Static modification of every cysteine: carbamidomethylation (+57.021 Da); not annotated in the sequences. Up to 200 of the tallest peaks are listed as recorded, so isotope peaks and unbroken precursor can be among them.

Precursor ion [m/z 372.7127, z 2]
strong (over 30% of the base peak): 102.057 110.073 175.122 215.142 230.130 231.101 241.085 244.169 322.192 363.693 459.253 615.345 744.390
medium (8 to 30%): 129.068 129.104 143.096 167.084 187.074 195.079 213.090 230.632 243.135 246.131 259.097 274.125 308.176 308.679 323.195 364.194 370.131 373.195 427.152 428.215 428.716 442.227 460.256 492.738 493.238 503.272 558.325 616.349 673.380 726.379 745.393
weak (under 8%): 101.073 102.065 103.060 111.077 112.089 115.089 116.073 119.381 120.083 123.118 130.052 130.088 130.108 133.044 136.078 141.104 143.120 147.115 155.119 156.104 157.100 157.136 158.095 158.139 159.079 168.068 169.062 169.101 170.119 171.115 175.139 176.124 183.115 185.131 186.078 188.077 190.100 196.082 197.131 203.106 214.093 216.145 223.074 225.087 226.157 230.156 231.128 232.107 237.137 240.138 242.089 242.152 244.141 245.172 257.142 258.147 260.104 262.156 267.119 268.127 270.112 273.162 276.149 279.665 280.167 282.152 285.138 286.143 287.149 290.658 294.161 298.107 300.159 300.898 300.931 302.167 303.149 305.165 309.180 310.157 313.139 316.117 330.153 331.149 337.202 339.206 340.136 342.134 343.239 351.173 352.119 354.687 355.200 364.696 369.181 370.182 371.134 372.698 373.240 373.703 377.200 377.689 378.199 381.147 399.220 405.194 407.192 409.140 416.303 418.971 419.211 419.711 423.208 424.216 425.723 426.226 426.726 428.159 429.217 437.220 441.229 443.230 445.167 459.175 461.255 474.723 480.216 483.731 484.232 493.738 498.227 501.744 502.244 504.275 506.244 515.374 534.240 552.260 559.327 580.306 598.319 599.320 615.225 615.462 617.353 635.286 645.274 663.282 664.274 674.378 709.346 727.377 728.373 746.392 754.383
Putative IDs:
1. AGICVPK - 0.90
Molecular formula: C32H57N9O9S; Monoisotopic mass: 743.4000 Da; Error: +14.6 ppm; Explained intensity: 8%; Bond coverage: 6 of 6; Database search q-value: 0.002; Order not shown by the fragments: none
Assigned peaks: [(147.115, "y1"), (244.169, "y2"), (343.239, "y3"), (503.272, "y4"), (673.380, "y6"), (129.068, "b2"), (242.152, "b3"), (129.104, "y1-H2O"), (130.088, "y1-NH3"), (226.157, "y2-H2O"), (101.073, "a2"), (133.044, "imm(C(cam))"), (130.108, "y1-H2O 13C"), (245.172, "y2 13C"), (504.275, "y4 13C"), (674.378, "y6 13C")]
Probably mixed in: IEEEGVHFR, 3+, precursor 372.53. Ions: y1 175.122, b2 243.135, y2 322.192, y3 459.253, y4 558.325, y5 615.345, y6 744.390

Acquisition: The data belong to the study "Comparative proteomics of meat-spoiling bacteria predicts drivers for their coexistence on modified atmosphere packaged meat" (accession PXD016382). The sample: material: bacterial cells; medium: meat simulation medium; time: exponential growth phase. Proteins were digested with trypsin. Instrument and fragmentation method: Q Exactive HF-X, HCD.